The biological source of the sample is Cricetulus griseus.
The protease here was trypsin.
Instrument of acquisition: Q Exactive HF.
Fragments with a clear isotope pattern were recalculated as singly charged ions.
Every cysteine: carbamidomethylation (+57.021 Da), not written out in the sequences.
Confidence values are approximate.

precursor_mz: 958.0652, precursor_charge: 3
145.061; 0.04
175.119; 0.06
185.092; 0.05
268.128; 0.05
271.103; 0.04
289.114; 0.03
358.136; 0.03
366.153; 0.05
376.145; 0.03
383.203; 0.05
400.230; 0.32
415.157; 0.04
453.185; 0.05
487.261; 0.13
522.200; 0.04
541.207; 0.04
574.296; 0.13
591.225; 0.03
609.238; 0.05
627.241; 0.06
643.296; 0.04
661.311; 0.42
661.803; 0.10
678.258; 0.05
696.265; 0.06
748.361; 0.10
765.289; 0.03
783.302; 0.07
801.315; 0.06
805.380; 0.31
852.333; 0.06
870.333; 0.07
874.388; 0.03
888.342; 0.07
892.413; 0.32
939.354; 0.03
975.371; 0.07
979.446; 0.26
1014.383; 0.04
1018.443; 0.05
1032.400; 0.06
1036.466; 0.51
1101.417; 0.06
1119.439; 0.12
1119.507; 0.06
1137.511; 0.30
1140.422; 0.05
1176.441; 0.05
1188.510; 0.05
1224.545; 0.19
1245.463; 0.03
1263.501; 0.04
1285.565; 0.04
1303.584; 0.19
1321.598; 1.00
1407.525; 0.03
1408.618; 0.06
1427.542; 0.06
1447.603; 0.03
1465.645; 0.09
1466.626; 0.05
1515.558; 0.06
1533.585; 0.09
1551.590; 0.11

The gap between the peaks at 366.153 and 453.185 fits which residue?
With a residue mass of 87.032, serine (S) matches the gap of 87.032.

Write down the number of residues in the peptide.
Number of residues: 35.

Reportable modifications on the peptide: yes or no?
No modifications to list.

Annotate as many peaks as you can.
145.061 -> SG internal, 175.119 -> y1, 185.092 -> SP internal, 289.114 -> SGSG internal, 366.153 -> b5, 383.203 -> y4-NH3, 400.230 -> y4, 453.185 -> b6, 487.261 -> y5, 522.200 -> b7-H2O, 574.296 -> y6, 609.238 -> b8-H2O, 627.241 -> b8, 661.311 -> y15²⁺, 696.265 -> b9-H2O, 748.361 -> y8, 783.302 -> b10-H2O, 801.315 -> b10, 805.380 -> y9, 870.333 -> b11-H2O, 874.388 -> y10-H2O, 888.342 -> b11, 892.413 -> y10, 975.371 -> b12, 979.446 -> y11, 1014.383 -> b13-H2O, 1018.443 -> y12-H2O, 1032.400 -> b13, 1036.466 -> y12, 1101.417 -> b14-H2O, 1119.439 -> b14, 1119.507 -> y13-H2O, 1137.511 -> y13, 1176.441 -> b15, 1224.545 -> y14, 1245.463 -> b16-H2O, 1263.501 -> b16, 1303.584 -> y15-H2O, 1321.598 -> y15, 1407.525 -> b18, 1408.618 -> y16, 1465.645 -> y17, 1533.585 -> b20-H2O, 1551.590 -> b20

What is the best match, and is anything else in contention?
{"GGGGHSSSSSSSGSGSGSGSPSTGSSGSSSSPGAR": "99%"}

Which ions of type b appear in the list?
b5, b6, b8, b10, b11, b12, b13, b14, b15, b16, b18 and b20.

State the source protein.
Aspartyl/asparaginyl beta-hydroxylase (Asph, A0A8C2MVD9), residues 9 to 43.

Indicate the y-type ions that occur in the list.
y1, y4, y5, y6, y8, y9, y10, y11, y12, y13, y14, y15, y16 and y17.

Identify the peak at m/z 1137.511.
The ion observed at m/z 1137.511 is y13. It represents the last 13 residues (TGSSGSSSSPGAR), charge 1+.